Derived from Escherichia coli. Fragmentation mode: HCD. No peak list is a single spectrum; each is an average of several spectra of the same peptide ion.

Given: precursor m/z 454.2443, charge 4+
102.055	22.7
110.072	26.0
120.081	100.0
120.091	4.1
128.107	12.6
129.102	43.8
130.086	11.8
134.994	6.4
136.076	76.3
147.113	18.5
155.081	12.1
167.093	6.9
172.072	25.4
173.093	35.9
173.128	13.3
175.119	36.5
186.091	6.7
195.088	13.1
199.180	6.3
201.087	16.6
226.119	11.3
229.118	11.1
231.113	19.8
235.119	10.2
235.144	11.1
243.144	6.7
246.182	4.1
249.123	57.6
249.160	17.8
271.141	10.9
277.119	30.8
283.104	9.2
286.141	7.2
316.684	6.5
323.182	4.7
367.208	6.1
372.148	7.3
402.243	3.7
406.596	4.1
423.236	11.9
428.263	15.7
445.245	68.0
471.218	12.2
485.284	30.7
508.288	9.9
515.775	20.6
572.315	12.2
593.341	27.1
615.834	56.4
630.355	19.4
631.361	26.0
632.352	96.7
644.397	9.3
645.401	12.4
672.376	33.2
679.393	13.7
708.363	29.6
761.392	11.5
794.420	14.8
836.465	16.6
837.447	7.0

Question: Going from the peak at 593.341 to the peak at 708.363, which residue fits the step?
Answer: Taking the difference yields 115.022, in agreement with asparagine (N) with deamidation, residue mass 115.027.

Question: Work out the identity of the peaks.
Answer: 175.119 (y1 +R) | 423.236 (y3 +TF) | 593.341 (y5 +GI) | 708.363 (y6 +N[Deamidated]) | 836.465 (y7 +K) | 515.775 (y9(2+) +GH) | 572.315 (y10(2+) +I) | 615.834 (y11(2+) +S) | 672.376 (y12(2+) +L) | 201.087 (b2 +AE) | 372.148 (b4 +GN) | 471.218 (b5 +V) | 173.093 (a2) | 271.141 (GNV internal) | 286.141 (N[Deamidated]GI internal) | 323.182 (GHK internal) | 102.055 (imm(E)) | 110.072 (imm(H)) | 120.081 (imm(F))

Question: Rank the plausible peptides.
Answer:
1) AEGNVLSIGHKN[Deamidated]GITFR	secure, 99%

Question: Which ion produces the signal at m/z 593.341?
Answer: The peak at m/z 593.341 comes from y5, that is, the last 5 residues (GITFR), charge 1+.

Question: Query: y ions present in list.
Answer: y1, y3, y5, y6, y7, y9, y10, y11 and y12.

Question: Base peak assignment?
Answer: The peak at m/z 120.081 is imm(F): the immonium ion of phenylalanine.

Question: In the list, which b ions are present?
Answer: b2, b4 and b5.